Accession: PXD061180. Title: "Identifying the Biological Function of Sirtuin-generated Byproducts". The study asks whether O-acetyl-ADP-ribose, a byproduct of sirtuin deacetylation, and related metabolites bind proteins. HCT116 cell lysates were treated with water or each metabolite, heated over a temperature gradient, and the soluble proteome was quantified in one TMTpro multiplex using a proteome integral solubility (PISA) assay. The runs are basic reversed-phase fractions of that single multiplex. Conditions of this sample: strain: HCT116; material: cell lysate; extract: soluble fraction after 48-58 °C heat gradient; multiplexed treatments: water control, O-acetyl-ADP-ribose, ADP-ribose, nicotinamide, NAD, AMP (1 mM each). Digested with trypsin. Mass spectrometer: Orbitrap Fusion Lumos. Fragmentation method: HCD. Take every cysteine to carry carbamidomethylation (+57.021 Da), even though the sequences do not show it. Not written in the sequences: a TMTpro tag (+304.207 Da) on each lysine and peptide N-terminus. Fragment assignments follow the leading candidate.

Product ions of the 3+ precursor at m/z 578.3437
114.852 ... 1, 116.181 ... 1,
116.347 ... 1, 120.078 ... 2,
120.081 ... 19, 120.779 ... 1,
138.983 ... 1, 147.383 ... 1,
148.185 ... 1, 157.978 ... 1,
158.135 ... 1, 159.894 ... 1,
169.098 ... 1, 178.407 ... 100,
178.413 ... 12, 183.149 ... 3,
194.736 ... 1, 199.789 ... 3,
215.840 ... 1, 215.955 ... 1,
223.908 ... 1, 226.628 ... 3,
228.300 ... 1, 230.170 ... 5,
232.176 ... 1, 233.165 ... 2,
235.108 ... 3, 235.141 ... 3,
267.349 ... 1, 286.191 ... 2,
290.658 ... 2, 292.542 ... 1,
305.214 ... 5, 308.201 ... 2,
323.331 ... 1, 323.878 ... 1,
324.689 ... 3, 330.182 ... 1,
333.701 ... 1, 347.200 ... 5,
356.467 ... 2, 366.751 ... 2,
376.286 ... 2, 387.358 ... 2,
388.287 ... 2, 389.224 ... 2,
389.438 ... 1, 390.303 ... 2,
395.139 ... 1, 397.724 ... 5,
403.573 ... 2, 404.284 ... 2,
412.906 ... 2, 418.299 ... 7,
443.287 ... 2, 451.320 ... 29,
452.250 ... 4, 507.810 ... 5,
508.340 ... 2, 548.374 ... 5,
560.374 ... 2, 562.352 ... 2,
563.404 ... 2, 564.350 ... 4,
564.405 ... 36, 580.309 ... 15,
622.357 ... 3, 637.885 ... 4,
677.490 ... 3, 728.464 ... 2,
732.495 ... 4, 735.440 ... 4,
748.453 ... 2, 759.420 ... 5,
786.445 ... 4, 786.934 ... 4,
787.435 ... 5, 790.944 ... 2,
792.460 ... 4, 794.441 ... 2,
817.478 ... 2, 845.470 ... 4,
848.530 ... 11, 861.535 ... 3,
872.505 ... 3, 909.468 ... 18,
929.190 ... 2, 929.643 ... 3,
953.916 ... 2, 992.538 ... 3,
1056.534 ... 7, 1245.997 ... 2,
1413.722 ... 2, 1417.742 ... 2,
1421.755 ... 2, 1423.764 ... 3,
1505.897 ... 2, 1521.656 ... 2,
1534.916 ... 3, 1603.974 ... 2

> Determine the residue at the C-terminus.
Lysine (K).

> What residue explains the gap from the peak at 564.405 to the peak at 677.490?
Observed difference: 113.085. Matching residue: leucine or isoleucine (L/I). Residue mass: 113.084.

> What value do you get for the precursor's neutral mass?
Take the m/z, subtract 1.00728, multiply what remains by 3, and you get 1732.009 Da.

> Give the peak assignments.
451.320 y1 | 564.405 y2 | 677.490 y3 | 452.250 b1 | 580.309 b2 | 794.441 b4 | 909.468 b5 | 1056.534 b6 | 845.470 b5-64 | 992.538 b6-64 | 120.081 immonium F | 305.214 whole tag

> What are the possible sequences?
M[+15.9949]QLTDFILK (99%)

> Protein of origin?
Large ribosomal subunit protein eL14 (RPL14, P50914), residues 55 to 63.